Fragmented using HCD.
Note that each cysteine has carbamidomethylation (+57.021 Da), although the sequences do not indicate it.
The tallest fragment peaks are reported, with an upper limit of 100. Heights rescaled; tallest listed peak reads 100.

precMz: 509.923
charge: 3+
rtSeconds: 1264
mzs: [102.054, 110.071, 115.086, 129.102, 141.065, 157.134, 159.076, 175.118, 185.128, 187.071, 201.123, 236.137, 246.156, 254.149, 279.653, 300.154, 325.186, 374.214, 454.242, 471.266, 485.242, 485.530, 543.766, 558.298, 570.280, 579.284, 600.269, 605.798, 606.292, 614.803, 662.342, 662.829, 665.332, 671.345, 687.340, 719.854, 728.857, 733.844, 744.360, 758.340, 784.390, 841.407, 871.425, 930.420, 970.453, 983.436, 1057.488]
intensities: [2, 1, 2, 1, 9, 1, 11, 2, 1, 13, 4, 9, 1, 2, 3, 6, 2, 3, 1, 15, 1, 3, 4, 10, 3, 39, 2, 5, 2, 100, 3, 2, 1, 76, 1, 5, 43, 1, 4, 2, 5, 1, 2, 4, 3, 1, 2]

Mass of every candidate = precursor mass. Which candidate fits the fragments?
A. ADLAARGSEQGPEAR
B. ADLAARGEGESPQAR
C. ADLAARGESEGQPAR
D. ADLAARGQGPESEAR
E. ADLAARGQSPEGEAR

Candidate B: ADLAARGEGESPQAR. Number of matched b and y ions: 11 for A, 21 for B, 16 for C, 10 for D and 10 for E.

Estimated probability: 0.99
Ions assigned:
- 614.803: y12²⁺
- 671.345: y13²⁺
- 728.857: y14²⁺
- 579.284: y11²⁺
- 471.266: y4
- 187.071: b2
- 159.076: a2
- 558.298: y5
- 236.137: y4²⁺
- 300.154: b3
- 605.798: y12-H2O²⁺
- 719.854: y14-H2O²⁺
- 784.390: b8
- 744.360: y7
- 543.766: y10²⁺
- 930.420: y9
- 662.342: y13-H2O²⁺
- 970.453: b10
- 279.653: y5²⁺
- 570.280: y11-H2O²⁺
- 374.214: y3
- 606.292: y12-NH3²⁺
- 175.118: y1
- 1057.488: b11
- 662.829: y13-NH3²⁺
- 102.054: E immonium
- 185.128: internal LA
- 841.407: b9
- 687.340: y6
- 246.156: y2
- 157.134: internal LA-CO
- 454.242: y4-NH3